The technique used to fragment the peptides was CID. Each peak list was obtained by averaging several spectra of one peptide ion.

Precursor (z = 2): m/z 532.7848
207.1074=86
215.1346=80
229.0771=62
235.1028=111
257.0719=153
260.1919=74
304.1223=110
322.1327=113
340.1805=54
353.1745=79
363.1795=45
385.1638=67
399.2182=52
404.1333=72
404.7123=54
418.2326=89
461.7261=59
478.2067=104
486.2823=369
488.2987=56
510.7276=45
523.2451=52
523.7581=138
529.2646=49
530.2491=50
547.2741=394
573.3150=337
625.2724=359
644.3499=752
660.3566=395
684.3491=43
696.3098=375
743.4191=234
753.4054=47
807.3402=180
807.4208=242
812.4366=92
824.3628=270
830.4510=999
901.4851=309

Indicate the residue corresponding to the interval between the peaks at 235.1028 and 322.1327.
The gap comes to 87.0299. The residue that fits is serine (S), residue mass 87.0320.

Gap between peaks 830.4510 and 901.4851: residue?
The gap is 71.0341, which matches alanine (A), residue mass 71.0371.

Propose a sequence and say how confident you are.
YASVASPEIK
ID confidence: 0.99
Other contenders: none

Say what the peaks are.
207.11 is a2, 235.10 is b2, 260.19 is y2, 304.12 is b3-H2O, 322.13 is b3, 340.18 is int(PEI), 385.16 is int(ASPE), 486.28 is y4, 573.32 is y5, 644.35 is y6, 743.42 is y7, 812.44 is y8-H2O, 830.45 is y8, 901.49 is y9

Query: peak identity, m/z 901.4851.
You are looking at y9 at m/z 901.4851, which corresponds to the last 9 residues (ASVASPEIK), charge 1+.

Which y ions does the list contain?
y2, y4, y5, y6, y7, y8 and y9.

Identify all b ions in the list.
b2 and b3.